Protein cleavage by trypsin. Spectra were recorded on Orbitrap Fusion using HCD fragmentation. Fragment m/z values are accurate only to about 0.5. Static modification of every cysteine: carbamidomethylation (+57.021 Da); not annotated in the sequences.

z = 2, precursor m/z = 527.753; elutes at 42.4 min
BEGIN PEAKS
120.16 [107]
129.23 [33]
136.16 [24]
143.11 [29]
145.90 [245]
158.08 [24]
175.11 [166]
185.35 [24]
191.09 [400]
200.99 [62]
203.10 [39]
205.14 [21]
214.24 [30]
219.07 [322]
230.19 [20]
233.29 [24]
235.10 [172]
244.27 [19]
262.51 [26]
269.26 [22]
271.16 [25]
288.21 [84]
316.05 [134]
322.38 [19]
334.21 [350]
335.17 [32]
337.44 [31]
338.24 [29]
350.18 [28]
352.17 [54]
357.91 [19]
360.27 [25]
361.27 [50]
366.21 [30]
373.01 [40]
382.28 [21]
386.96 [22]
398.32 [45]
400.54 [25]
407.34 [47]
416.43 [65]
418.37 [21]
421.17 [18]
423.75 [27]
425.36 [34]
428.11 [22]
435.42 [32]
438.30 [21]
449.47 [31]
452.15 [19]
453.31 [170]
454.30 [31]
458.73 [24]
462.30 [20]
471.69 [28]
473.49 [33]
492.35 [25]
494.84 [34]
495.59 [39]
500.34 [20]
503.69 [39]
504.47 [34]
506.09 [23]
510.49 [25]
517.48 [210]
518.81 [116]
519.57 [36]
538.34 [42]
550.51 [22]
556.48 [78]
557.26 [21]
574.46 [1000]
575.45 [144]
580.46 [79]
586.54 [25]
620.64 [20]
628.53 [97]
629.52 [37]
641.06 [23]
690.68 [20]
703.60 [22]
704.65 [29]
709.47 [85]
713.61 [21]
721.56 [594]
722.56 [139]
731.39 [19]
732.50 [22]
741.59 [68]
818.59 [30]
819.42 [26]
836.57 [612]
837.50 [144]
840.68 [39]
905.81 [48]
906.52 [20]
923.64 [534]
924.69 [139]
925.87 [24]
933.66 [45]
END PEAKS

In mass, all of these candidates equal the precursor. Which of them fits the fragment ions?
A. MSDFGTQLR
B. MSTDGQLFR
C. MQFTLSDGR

A, namely MSDFGTQLR. Tally of matched b and y ions: 14 for A, 10 for B and 5 for C.

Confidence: confident
Ions assigned:
immonium F: 120.16
y1: 175.11
a2: 191.09
b2: 219.07
b3: 334.21
y3-H2O: 398.32
y3: 416.43
a4 or y8-H2O^2: 453.31
y4: 517.48
precursor-H2O^2: 518.81
b5: 538.34
y5-H2O: 556.48
y5: 574.46
y5+i: 575.45
y6-H2O: 703.60
y6: 721.56
y6+i: 722.56
y7-H2O: 818.59
y7: 836.57
y7+i: 837.50
y8-NH3: 906.52
y8: 923.64
y8+i: 924.69